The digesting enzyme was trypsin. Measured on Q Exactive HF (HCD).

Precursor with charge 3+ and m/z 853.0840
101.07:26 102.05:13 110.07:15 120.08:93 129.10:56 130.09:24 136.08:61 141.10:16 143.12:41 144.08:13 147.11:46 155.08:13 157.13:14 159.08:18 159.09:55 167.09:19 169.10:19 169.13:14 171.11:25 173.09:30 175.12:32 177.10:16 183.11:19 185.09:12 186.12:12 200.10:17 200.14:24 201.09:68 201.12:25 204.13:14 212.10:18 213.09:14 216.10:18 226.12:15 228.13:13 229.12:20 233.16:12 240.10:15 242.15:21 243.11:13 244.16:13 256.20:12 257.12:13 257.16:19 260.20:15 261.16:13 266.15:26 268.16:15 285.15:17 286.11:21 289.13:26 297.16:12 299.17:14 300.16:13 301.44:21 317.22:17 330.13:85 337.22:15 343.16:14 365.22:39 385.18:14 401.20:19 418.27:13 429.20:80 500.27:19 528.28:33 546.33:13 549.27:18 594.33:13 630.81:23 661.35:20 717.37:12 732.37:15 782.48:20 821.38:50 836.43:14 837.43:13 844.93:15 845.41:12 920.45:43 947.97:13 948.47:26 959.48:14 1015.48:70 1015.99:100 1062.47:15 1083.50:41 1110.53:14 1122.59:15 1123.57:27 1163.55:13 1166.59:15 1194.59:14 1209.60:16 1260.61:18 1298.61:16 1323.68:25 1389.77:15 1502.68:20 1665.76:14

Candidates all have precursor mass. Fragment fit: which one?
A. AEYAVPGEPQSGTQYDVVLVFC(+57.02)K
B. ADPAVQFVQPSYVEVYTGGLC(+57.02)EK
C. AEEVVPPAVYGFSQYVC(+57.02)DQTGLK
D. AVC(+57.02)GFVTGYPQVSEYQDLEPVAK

Answer: C (AEEVVPPAVYGFSQYVC(+57.02)DQTGLK).

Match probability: 0.99
Labelled peaks: 147.11 y1; 260.20 y2; 317.22 y3; 418.27 y4; 546.33 y5; 661.35 y6; 821.38 y7; 920.45 y8; 1083.50 y9; 1298.61 y11; 1502.68 y13; 1665.76 y14; 1015.48 y18++; 201.09 b2; 330.13 b3; 429.20 b4; 528.28 b5; 129.10 y1-H2O; 130.09 y1-NH3; 201.12 y4-NH3++; 173.09 a2; 401.20 a4; 500.27 a5; 266.15 int PPA; 268.16 int PAV; 365.22 int VPPA; 101.07 Q immonium; 102.05 E immonium; 120.08 F immonium; 136.08 Y immonium; 1015.99 y18++ M+1